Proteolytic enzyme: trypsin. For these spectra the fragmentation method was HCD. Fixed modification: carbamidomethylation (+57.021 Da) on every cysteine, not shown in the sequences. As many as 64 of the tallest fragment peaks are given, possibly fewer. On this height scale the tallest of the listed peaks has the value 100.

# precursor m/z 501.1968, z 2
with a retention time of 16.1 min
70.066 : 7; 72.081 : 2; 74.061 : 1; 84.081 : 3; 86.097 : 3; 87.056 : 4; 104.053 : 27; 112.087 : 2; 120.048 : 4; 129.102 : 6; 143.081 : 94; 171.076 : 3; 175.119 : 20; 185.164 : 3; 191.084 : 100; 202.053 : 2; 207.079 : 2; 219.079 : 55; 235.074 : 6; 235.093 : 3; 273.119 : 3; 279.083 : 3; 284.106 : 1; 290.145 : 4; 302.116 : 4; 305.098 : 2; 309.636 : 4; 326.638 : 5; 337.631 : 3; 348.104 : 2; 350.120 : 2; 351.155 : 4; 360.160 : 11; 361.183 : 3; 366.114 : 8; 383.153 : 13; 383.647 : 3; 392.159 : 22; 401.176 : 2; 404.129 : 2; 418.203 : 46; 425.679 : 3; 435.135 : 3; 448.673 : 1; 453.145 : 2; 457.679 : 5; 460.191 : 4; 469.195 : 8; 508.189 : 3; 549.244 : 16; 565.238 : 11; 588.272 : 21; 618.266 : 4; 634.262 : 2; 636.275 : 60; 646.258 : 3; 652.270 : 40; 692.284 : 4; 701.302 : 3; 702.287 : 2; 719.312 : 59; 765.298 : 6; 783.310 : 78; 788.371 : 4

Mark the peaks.
y1 +R 175.12; y2 +D 290.15; y3 +A 361.18; y4 +G 418.20; y5 +M 549.24; y6 +S 636.28; y7 +M[Oxidation] 783.31; y7(2+) 392.16; y8(2+) +M 457.68; b2 +SM 219.08; b3 +M[Oxidation] 366.11; b4 +S 453.15; y2-NH3 273.12; y4-NH3 401.18; y6-H2O 618.27; y6-H2O(2+) 309.64; y7-CH4SO 719.31; y7-H2O 765.30; y7-CH4SO(2+) 360.16; y7-H2O(2+) 383.15; y7-NH3(2+) 383.65; y8-CH4SO(2+) 425.68; y8-H2O(2+) 448.67; b3-CH4SO 302.12; b3-H2O 348.10; b4-H2O 435.14; a2 191.08; parent-CH4SO(2+) 469.20; internal M[Oxidation]S-CO 207.08; internal M[Oxidation]S 235.07; internal MM[Oxidation] 279.08; immonium M 104.05; immonium R-NH3 112.09

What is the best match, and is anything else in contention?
{"SMM[Oxidation]SMGADR": "99%"}

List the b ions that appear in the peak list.
b2, b3 and b4.

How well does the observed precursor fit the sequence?
The error is +1.4 ppm relative to the theoretical m/z of 501.1961.